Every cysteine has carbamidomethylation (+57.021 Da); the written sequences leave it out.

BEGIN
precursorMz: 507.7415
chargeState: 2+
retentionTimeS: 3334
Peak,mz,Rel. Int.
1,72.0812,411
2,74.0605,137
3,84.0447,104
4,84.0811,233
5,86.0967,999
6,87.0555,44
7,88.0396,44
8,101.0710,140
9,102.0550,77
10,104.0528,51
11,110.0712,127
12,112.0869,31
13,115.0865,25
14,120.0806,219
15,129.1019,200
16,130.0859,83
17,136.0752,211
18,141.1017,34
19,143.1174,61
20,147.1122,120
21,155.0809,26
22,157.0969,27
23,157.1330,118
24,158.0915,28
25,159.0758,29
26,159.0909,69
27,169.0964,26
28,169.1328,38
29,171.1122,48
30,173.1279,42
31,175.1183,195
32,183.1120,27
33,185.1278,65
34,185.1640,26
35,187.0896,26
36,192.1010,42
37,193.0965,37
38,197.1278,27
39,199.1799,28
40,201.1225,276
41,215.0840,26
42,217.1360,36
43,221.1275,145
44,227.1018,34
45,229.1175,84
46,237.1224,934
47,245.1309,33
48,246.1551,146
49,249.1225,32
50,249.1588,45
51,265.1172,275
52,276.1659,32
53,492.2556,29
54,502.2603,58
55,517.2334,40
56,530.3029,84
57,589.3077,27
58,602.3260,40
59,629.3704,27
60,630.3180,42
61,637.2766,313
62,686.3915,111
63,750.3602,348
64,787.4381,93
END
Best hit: TYIMMEAR 0.98
Mods: none | Calculated mass: 1013.4674 Da | Precursor error: +1.0 ppm | Matched intensity: 52% | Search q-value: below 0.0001 | Source protein: Isoleucine--tRNA ligase, cytoplasmic (IARS1, A0A671U5C9) | Protein's organism: Sparus aurata
Peak assignments:
- 74.0605: a1
- 84.0447: imm. E-H2O
- 86.0967: imm. L/I
- 102.0550: imm. E
- 104.0528: imm. M
- 112.0869: imm. R-NH3
- 136.0752: imm. Y
- 158.0915: y1-NH3
- 175.1183: y1
- 217.1360: internal-IM-CO
- 237.1224: a2
- 245.1309: internal-IM
- 246.1551: y2
- 265.1172: b2
- 637.2766: y5
- 750.3602: y6

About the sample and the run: Sample species: Sparus aurata. Experimental condition: material: skin mucus; treatment: hypoxia. The digesting enzyme was trypsin. Recorded on Q Exactive.